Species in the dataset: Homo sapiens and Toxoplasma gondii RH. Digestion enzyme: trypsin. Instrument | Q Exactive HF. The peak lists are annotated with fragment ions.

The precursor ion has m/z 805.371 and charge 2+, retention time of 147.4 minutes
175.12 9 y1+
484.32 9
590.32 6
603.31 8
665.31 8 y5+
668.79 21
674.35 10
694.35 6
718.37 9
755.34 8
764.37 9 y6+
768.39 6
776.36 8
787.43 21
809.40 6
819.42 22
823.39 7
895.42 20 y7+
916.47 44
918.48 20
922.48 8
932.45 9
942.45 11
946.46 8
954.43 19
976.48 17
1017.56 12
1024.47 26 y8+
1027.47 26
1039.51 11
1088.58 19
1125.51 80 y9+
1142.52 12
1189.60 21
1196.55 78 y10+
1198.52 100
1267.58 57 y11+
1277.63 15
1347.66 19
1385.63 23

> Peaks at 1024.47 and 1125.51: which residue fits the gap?
The gap comes to 101.04. The residue that fits is threonine (T), residue mass 101.05.

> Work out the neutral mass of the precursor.
A neutral mass of 1608.727 Da follows from (m/z − 1.00728) × 2.

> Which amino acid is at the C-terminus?
R, arginine.

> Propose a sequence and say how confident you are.
#1 AAEAAATEMVMMEVR (fairly high, 90%)

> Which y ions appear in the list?
y1, y5, y6, y7, y8, y9, y10 and y11.

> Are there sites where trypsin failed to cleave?
None were missed.

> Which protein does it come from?
Heat shock protein, putative (BN1205_076550, A0A0F7V187, Toxoplasma gondii), residues 741 to 755.

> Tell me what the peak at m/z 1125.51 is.
m/z 1125.51 is due to y9+, that is, the last 9 residues (TEMVMMEVR), charge 1+.